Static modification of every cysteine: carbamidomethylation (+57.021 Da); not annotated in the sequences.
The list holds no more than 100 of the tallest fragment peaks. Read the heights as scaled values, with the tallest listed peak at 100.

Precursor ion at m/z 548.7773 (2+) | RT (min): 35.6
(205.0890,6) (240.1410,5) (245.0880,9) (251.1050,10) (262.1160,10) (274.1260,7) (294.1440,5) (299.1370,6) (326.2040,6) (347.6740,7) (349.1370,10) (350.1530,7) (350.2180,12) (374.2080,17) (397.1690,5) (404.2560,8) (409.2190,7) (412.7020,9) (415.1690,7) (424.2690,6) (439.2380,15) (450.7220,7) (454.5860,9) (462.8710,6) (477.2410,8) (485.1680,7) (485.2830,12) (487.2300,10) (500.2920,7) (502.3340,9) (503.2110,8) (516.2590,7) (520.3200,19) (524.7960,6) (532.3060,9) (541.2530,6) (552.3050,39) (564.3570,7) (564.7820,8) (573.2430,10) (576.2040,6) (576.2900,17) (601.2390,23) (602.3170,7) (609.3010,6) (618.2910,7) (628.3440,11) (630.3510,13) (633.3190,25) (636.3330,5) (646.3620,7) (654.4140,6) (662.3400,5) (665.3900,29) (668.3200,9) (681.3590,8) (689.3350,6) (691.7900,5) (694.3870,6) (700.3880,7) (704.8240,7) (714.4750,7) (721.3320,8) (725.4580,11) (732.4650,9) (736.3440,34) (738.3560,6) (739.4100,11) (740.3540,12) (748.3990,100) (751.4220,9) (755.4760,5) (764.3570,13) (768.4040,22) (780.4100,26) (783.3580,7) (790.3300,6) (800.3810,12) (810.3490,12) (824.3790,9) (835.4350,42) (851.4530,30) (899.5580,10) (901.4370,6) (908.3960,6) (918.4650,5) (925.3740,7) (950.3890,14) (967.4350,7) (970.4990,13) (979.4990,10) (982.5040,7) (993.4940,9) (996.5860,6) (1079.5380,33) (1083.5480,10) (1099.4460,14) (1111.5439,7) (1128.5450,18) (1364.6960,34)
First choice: NFSPMPLYK
How sure: more likely than not, 65%
Could also be: NFSPMPIYK, less likely, 25%
Mass alone cannot separate the I and L versions.
Neutral mass: 1095.540 Da
Fragment annotation (top candidate): 520.3200 is y4, 748.3990 is y6, 835.4350 is y7, 982.5040 is y8, 262.1160 is b2, 409.2190 is y7-H2O++, 245.0880 is b2-NH3

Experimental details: Sample species: Flavobacterium johnsoniae. Protein cleavage by trypsin. The data come from timsTOF Pro.